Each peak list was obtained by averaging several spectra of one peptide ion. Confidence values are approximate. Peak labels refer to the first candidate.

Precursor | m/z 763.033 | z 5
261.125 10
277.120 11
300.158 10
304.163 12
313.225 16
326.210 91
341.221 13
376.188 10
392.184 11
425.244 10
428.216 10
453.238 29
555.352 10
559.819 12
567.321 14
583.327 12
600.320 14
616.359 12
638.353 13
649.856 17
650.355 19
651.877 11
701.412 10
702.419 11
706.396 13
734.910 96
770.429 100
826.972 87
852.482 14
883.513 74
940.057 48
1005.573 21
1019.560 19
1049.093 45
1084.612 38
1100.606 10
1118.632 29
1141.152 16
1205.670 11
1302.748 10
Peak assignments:
304.163  y2 +ER
600.320  y10 2+
649.856  y11 2+ +V
706.396  y12 2+ +L
734.910  y13 2+ +G
770.429  y14 2+ +A
826.972  y15 2+ +L
883.513  y16 2+ +L
940.057  y17 2+ +L
1005.573  y18 2+ +M
1049.093  y19 2+ +S
1084.612  y20 2+ +A
1141.152  y21 2+ +L
1205.670  y22 2+ +E
341.221  b4
555.352  b6 +TL
702.419  b7 +F
1019.560  b10 +GPY
1118.632  b11 +V
1302.748  b13 +LA
313.225  a4
261.125  int PY
300.158  int AVE
650.355  y11 2+ iso1
Sequence: AVGITLFGPYVLAVELASMLLLAGLVVAFHVGREER
Confidence in the match: 99%
PTMs: none
Molecular formula: C178H288N44O46S
Calculated mass: 3810.1270 Da
Matched intensity: 73%
Cleavages seen: 20 of 35
Species: Escherichia coli
Residues the ladder does not order: A1-I4, T5-L6, G8-Y10, L12-A13, V27-E34, E35-R36

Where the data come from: The biological material was derived from Escherichia coli. Which fragmentation method? HCD.